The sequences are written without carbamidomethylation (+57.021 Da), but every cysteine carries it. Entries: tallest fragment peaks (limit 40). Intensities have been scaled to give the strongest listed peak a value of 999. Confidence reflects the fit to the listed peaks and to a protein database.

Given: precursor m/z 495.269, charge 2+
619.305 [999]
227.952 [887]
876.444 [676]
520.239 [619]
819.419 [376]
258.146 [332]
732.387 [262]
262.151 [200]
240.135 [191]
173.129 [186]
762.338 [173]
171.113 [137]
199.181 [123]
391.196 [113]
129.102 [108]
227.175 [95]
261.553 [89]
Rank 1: LGSLVEQ(+0.98)SR, 0.99
Modifications: deamidation on Q7; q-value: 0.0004; Protein: Apolipoprotein E (APOE, G5CBM7); Residues: 193-201; Organism: Heterocephalus glaber
Matched peaks: 171.113 (b2) | 240.135 (b3-H2O) | 258.146 (b3) | 262.151 (y2) | 391.196 (y3) | 520.239 (y4) | 619.305 (y5) | 732.387 (y6) | 819.419 (y7) | 876.444 (y8)

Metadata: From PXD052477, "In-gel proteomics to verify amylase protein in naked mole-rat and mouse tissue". Organisms in this study: Mus musculus and Heterocephalus glaber. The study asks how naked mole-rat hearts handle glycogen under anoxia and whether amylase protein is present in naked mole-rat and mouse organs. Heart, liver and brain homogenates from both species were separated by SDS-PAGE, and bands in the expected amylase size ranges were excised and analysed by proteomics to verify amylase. Recorded for this sample: extract: in-gel tryptic digest. Proteins were cut into peptides with trypsin. Acquisition details: instrument Orbitrap Exploris 480, fragmentation HCD.